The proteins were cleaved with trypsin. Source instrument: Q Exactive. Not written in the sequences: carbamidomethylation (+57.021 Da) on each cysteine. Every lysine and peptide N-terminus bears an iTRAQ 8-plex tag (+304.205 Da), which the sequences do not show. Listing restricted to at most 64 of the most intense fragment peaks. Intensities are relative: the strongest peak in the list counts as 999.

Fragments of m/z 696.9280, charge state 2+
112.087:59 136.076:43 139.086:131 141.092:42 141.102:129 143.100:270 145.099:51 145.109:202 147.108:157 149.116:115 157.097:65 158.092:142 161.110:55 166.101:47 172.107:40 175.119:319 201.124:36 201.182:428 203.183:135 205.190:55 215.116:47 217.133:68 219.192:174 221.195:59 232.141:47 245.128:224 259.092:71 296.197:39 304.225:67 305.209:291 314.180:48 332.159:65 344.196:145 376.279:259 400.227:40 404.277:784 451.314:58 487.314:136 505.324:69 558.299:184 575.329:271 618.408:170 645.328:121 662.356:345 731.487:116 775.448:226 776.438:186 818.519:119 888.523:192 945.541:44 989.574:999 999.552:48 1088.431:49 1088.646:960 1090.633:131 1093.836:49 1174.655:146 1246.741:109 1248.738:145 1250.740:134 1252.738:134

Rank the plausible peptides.
VTLISPFVGR
Confidence in the match: 99%

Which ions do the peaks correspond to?
989.574	y9
404.277	b1
662.356	y6
175.119	y1
305.209	tag ion
575.329	y5
376.279	a1
775.448	y7
245.128	int(PF)
888.523	y8
558.299	y5-NH3
618.408	b3
344.196	int(PFV)
158.092	y1-NH3
487.314	b2-H2O
645.328	y6-NH3
818.519	b5
731.487	b4
505.324	b2
217.133	int(PF-CO)
157.097	int(VG)
332.159	int(SPF)
112.087	R-NH3 immonium
314.180	y3-NH3
215.116	y2-NH3
232.141	y2
201.124	int(IS)